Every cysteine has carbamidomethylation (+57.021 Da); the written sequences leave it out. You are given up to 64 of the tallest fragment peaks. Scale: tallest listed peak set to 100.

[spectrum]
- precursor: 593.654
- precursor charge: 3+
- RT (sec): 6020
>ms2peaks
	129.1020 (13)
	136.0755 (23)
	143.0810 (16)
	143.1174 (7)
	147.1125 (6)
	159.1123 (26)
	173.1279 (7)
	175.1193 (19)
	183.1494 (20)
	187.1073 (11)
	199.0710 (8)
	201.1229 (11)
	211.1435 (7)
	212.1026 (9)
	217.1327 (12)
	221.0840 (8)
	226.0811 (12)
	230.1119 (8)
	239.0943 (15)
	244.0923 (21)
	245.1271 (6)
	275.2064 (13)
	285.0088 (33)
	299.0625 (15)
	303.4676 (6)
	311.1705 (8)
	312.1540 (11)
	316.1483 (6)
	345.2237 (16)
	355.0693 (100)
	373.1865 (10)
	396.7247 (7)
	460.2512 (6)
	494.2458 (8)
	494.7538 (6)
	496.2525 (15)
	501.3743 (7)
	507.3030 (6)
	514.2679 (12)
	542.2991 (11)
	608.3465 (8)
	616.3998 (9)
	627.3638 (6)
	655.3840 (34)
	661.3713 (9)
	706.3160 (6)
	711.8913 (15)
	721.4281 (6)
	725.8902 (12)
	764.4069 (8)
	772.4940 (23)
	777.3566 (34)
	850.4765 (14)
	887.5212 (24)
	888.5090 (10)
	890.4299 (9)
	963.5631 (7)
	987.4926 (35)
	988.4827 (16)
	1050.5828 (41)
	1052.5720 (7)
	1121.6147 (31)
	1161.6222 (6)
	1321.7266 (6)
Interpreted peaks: 129.1020 is y1-18, 136.0755 is Y immonium, 143.0810 is b2, 147.1125 is y1, 212.1026 is b3-18, 230.1119 is b3, 275.2064 is y2, 311.1705 is b4-18, 316.1483 is int SVE, 501.3743 is y4, 616.3998 is y5, 661.3713 is y12^2, 725.8902 is y13^2, 772.4940 is y7, 887.5212 is y8, 1050.5828 is y9, 1121.6147 is y10, 1321.7266 is y12
Assignment: AASVESLAYDGVDLIKK - 99%
Theoretical neutral mass: 1777.9462 Da | Share of listed intensity explained: 28% | Cleavages seen: 12 of 16 | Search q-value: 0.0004 | Organism: Bacillus atrophaeus

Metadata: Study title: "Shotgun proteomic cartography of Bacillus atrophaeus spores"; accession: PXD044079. Sample species: Bacillus atrophaeus ATCC 9372. Shotgun proteomics was used to catalogue the proteome of Bacillus atrophaeus spores, a biological indicator used to test decontamination procedures. Four spore protein samples were analysed. The peptides result from digestion with trypsin. Spectrometer: Q Exactive HF.